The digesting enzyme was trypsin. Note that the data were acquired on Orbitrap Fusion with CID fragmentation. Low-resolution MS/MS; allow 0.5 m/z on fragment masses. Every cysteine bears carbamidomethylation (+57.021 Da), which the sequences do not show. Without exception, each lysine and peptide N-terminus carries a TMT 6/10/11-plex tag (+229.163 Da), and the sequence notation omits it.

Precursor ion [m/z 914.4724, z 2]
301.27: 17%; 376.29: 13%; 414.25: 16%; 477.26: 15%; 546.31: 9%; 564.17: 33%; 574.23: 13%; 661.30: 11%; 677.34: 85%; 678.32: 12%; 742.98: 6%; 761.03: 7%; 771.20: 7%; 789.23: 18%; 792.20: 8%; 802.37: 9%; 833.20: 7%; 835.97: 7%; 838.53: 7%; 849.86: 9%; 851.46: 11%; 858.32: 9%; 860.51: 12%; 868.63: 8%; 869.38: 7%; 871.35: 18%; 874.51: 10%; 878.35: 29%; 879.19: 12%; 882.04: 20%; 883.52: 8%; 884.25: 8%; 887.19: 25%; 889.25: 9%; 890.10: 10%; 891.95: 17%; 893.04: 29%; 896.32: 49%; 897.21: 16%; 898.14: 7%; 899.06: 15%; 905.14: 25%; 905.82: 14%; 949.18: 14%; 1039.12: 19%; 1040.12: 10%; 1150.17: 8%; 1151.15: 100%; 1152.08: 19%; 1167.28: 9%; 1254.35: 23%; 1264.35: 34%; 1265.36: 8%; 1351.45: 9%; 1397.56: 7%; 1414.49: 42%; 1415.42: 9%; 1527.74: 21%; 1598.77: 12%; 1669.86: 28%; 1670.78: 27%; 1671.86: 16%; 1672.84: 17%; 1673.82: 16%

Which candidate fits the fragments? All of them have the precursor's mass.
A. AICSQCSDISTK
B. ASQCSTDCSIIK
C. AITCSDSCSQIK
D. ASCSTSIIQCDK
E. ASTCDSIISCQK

The answer is AICSQCSDISTK, option A.

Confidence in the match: high
What each peak is:
mz,ion
301.27,b1+
376.29,y1+
414.25,b2+
477.26,y2+
546.31,a3+ or y3-H2O+
564.17,y3+
574.23,b3+
661.30,b4+
677.34,y4+
678.32,y4+ isotope
761.03,a5+
771.20,b5-H2O+
789.23,b5+
792.20,y5+
905.14,precursor-H2O++
949.18,b6+
1039.12,y7+
1040.12,y7+ isotope
1151.15,b8+
1152.08,b8+ isotope
1167.28,y8+
1254.35,y9+
1264.35,b9+
1265.36,b9+ isotope
1351.45,b10+
1397.56,y10-NH3+
1414.49,y10+
1415.42,y10+ isotope
1527.74,y11+